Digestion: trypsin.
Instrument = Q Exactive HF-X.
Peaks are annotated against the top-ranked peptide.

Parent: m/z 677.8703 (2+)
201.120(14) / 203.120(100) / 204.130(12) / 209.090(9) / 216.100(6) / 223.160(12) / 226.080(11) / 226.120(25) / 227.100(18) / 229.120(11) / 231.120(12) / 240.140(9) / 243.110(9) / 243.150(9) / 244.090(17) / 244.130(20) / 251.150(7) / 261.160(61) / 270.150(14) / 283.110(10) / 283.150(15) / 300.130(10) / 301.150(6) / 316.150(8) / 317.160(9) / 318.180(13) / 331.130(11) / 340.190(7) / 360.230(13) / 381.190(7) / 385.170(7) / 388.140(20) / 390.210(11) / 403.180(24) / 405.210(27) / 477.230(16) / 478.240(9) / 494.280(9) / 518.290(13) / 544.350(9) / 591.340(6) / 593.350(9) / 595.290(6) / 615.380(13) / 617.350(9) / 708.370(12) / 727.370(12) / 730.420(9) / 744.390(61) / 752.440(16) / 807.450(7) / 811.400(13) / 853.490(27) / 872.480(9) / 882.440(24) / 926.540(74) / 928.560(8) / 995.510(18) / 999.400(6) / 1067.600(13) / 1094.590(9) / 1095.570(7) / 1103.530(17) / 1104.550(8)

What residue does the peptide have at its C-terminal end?
Lysine, symbol K.

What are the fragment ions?
244.130 -> y2-NH3; 261.160 -> y2; 270.150 -> b3-H2O; 316.150 -> int SLD; 360.230 -> y3; 381.190 -> int THAA; 385.170 -> b4-H2O; 403.180 -> b4; 544.350 -> y5; 615.380 -> y6; 752.440 -> y7; 811.400 -> b8; 853.490 -> y8; 882.440 -> b9; 995.510 -> b10; 1067.600 -> y10; 1094.590 -> b11

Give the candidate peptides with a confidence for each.
SSLDVTHAALVNK, 99%

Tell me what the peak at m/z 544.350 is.
You are looking at y5 at m/z 544.350, which corresponds to the last 5 residues (ALVNK), charge 1+.